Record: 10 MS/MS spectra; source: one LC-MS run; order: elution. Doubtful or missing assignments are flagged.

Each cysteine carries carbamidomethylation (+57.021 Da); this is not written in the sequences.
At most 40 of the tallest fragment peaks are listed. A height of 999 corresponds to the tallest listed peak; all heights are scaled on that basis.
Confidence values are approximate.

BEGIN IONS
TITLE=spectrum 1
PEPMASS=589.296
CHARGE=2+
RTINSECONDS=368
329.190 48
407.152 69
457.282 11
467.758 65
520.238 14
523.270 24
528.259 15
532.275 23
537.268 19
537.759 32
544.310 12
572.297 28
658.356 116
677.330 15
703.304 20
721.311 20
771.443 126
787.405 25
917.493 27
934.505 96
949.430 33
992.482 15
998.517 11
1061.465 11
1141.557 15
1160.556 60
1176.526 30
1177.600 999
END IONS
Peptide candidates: not identified

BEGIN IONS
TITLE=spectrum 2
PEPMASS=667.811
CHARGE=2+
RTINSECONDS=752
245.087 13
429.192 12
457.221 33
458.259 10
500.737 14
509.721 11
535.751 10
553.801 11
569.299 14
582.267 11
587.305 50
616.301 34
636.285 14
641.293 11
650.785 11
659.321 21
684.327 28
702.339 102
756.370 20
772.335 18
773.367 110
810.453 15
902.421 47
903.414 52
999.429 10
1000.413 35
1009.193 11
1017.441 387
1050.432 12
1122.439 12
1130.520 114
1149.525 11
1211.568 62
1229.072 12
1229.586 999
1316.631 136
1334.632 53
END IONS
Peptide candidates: not identified

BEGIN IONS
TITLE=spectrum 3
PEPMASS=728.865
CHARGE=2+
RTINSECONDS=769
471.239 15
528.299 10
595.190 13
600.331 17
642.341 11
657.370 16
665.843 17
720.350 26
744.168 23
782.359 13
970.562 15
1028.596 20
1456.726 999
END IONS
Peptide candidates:
* EEEVELAQTRPR - toss-up, 60%
Marked peaks:
657.370: y5
720.350: precursor-NH3++
782.359: b7-H2O
970.562: y8

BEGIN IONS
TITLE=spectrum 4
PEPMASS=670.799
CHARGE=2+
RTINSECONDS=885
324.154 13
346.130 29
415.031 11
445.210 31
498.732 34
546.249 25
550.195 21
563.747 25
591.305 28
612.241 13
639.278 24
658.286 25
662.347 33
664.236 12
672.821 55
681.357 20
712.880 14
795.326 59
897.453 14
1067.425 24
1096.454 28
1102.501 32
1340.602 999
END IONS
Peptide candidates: unassigned

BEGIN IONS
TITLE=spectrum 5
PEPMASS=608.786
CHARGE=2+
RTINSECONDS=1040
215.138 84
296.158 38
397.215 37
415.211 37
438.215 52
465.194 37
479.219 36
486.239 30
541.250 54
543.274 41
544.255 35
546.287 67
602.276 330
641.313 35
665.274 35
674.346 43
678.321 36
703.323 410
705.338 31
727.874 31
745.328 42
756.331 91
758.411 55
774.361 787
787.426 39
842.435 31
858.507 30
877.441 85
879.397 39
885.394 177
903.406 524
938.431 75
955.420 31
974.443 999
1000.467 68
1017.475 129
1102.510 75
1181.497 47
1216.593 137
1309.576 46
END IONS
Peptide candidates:
* ELAEATYEYK - near certain, 98%
Protein: dynamin GTPase (PDIGIT_LOCUS14191, A0A9W4UQB1)
Marked peaks:
215.138: a2
296.158: b3-H2O
465.194: internal-EATY
602.276: y4
703.323: y5
774.361: y6
885.394: y7-H2O
903.406: y7
974.443: y8

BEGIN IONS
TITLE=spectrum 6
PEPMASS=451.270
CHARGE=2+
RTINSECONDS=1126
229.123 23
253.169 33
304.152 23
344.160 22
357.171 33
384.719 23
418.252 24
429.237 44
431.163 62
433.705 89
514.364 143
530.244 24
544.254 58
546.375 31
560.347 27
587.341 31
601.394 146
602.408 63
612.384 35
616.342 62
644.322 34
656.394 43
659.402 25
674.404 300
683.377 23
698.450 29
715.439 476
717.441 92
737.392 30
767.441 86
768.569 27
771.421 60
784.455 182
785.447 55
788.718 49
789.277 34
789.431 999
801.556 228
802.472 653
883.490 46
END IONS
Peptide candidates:
* VSNSILLR - likely, 75%
Marked peaks:
514.364: y4
601.394: y5
715.439: y6
784.455: y7-H2O
785.447: y7-NH3
802.472: y7

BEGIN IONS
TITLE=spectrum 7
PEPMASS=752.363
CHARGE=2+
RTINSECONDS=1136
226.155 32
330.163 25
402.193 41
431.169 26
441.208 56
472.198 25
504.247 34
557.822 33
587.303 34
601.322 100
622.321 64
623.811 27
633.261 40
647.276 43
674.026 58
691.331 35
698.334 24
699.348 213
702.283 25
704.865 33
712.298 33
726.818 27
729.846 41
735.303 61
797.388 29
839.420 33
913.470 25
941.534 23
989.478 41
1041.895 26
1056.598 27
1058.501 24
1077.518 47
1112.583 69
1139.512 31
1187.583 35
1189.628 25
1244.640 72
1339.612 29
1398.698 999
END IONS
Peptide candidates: none found

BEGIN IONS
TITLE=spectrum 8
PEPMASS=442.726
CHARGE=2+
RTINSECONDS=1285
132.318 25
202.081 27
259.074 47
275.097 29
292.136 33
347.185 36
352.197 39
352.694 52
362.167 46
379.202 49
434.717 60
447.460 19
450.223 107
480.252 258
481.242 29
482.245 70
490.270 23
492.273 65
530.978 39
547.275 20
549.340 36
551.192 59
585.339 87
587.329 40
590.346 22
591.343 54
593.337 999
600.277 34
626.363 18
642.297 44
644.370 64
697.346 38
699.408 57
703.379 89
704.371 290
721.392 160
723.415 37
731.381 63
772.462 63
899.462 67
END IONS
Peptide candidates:
* YQITFGR - very likely, 85%
Protein: DNA-directed RNA polymerase subunit beta (PDIGIT_LOCUS12932, A0A9W4XQC0)
Marked peaks:
352.197: y6-H2O++
352.694: y6-NH3++
379.202: y3
480.252: y4
593.337: y5
703.379: y6-H2O
704.371: y6-NH3
721.392: y6

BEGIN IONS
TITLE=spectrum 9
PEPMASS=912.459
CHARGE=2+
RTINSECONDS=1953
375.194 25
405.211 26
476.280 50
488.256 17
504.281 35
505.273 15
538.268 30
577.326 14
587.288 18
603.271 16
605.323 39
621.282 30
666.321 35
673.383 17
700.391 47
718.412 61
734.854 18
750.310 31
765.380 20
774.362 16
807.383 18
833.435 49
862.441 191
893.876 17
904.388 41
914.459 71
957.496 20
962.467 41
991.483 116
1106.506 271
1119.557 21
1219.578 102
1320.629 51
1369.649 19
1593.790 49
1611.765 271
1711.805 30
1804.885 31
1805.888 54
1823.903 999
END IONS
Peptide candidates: no peptide assigned

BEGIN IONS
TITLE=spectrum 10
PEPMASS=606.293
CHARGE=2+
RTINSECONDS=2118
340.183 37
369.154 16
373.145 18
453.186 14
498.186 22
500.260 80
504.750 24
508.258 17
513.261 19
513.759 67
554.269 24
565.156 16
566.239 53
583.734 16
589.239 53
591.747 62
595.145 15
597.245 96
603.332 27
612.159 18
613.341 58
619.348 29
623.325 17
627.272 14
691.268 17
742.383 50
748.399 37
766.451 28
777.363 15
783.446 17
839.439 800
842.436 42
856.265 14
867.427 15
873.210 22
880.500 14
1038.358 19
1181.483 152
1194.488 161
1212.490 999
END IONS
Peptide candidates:
* DAWPELPMPR - very likely, 90%
Protein: Uncharacterized protein (PDIGIT_LOCUS9084, A0A9W4UHC6)
Marked peaks:
340.183: internal-PEL
373.145: b3
500.260: y4
504.750: y8-NH3++
513.261: y8++
613.341: y5
742.383: y6
839.439: y7

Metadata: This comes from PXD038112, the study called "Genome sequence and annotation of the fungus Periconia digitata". The sample analysed here came from Periconia digitata. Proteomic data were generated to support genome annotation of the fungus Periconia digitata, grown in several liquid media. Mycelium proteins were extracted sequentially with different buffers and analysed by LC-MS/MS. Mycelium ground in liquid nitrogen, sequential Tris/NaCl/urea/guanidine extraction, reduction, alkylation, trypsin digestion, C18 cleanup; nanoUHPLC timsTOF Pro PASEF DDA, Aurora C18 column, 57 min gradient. The sample: strain: Y3 (CNCM I-4278); material: mycelium. Enzyme used for proteolysis: trypsin. Note that the instrument was timsTOF Pro.